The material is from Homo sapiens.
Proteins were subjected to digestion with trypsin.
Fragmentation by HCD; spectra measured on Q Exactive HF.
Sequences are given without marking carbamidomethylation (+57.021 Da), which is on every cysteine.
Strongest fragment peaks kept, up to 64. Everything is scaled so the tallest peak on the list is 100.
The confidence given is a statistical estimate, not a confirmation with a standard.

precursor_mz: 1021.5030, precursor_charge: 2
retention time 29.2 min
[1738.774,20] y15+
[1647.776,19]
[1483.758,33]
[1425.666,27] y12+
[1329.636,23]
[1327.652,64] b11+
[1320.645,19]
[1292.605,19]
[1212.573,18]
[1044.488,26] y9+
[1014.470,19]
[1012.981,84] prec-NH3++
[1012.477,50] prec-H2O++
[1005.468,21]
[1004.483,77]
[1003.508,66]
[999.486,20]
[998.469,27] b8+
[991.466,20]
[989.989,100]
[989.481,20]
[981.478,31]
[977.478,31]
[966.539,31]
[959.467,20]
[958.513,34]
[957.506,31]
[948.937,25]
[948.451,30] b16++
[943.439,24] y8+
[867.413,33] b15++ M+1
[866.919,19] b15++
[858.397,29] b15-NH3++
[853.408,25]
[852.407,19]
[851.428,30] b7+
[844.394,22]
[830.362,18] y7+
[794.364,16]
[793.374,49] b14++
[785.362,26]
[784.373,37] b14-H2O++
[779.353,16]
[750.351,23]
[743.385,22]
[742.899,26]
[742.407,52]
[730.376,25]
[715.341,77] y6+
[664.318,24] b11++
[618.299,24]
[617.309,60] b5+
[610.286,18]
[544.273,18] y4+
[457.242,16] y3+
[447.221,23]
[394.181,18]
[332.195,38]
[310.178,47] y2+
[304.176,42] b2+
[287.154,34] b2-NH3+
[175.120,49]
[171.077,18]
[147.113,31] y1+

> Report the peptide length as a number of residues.
17 residues.

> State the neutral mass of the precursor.
2040.991 Da, i.e. (m/z − 1.00728) × 2.

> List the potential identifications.
FRPSEPHFTLDGNSFYK
Assignment confidence: 99%

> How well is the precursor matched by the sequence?
Taking 1021.4920 as the calculated m/z, the error equals +10.8 ppm.